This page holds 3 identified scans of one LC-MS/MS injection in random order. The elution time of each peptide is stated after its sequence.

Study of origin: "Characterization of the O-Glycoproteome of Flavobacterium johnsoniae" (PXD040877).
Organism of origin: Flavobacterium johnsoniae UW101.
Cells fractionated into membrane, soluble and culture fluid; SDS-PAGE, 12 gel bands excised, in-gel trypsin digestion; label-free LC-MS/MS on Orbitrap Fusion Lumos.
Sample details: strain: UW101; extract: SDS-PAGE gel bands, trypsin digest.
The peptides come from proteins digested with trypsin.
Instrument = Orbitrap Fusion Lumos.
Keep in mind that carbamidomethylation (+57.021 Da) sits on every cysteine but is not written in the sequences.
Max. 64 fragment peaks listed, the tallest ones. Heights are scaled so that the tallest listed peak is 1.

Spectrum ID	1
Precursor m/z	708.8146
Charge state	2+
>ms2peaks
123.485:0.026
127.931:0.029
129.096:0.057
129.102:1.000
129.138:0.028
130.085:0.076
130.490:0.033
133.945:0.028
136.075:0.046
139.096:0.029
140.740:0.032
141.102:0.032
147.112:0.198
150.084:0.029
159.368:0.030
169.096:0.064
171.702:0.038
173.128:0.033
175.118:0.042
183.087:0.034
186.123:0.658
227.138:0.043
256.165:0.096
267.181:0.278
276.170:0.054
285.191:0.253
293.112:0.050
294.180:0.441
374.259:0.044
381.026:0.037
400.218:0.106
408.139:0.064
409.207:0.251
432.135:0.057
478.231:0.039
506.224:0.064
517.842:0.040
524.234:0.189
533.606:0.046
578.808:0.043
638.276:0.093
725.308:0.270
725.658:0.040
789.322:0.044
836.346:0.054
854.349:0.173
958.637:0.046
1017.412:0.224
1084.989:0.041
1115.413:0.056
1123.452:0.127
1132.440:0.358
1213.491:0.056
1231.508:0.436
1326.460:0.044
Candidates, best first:
1) GKVDYESNN(+0.98)DFK	95%
Assigned peaks: 129.102 is y1-18, 130.085 is y1-17, 136.075 is imm(Y), 147.112 is y1, 169.096 is b2-17, 186.123 is b2, 267.181 is b3-18, 276.170 is y2-18, 285.191 is b3, 293.112 is int(YE), 294.180 is y2, 400.218 is b4, 408.139 is int(DYE), 409.207 is y3, 432.135 is int(SNN(+0.98)D), 506.224 is y4-18, 524.234 is y4, 638.276 is y5, 725.308 is y6, 836.346 is y7-18, 854.349 is y7, 1017.412 is y8, 1115.413 is y9-17, 1123.452 is b10, 1132.440 is y9, 1213.491 is y10-18, 1231.508 is y10
RT (min): 23.8

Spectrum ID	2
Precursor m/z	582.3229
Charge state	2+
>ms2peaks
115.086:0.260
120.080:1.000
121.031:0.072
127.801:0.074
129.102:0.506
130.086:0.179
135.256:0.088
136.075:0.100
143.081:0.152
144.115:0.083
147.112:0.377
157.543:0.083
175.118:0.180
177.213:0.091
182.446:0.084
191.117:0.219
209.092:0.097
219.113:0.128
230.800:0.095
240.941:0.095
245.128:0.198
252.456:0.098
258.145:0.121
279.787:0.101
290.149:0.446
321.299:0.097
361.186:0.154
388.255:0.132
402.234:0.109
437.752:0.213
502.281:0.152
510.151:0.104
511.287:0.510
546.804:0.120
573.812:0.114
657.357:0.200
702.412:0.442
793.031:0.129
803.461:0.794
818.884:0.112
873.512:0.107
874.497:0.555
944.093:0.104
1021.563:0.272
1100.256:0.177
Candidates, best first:
1) AAFATGKELQK	99%
Assigned peaks: 115.086 is a2, 120.080 is imm(F), 129.102 is y1-18, 130.086 is y1-17, 143.081 is b2, 147.112 is y1, 191.117 is int(AF-28), 219.113 is int(AF), 258.145 is y2-17, 290.149 is b3, 361.186 is b4, 388.255 is y3, 402.234 is y7^2, 437.752 is y8^2, 502.281 is y9-18^2, 511.287 is y9^2, 546.804 is y10^2, 573.812 is parent-17^2, 702.412 is y6, 803.461 is y7, 874.497 is y8, 1021.563 is y9
RT (min): 23.1

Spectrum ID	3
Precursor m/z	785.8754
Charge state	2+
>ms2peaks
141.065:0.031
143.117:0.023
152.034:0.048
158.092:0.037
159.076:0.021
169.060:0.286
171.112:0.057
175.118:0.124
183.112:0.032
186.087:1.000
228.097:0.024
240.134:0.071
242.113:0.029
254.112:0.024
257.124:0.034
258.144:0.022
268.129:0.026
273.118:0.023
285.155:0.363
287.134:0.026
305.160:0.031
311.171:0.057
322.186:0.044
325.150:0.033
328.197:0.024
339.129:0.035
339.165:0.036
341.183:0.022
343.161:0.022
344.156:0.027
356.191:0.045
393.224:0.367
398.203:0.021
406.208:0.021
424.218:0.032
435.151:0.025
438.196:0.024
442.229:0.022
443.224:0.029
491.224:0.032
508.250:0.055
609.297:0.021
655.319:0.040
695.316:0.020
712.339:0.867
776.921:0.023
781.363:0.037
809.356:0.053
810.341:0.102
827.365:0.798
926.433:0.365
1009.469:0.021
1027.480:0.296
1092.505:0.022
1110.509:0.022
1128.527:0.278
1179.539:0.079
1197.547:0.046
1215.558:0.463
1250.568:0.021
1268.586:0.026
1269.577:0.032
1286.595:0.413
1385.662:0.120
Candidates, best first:
1) GQVASTTVN(+0.98)GFDAFR	99%
Assigned peaks: 141.065 is int(AS-18), 143.117 is int(VA-28), 158.092 is a2, 159.076 is int(AS), 169.060 is b2-17, 171.112 is int(VA), 175.118 is y1, 186.087 is b2, 240.134 is int(VAS-18), 258.144 is int(VAS), 268.129 is b3-17, 285.155 is b3, 305.160 is y2-17, 322.186 is y2, 328.197 is a4, 339.165 is b4-17, 356.191 is b4, 393.224 is y3, 435.151 is int(N(+0.98)GFD), 443.224 is b5, 491.224 is y4-17, 508.250 is y4, 655.319 is y5, 695.316 is y6-17, 712.339 is y6, 809.356 is y7-18, 810.341 is y7-17, 827.365 is y7, 926.433 is y8, 1009.469 is y9-18, 1027.480 is y9, 1110.509 is y10-18, 1128.527 is y10, 1197.547 is y11-18, 1215.558 is y11, 1268.586 is y12-18, 1269.577 is y12-17, 1286.595 is y12, 1385.662 is y13
RT (min): 38.5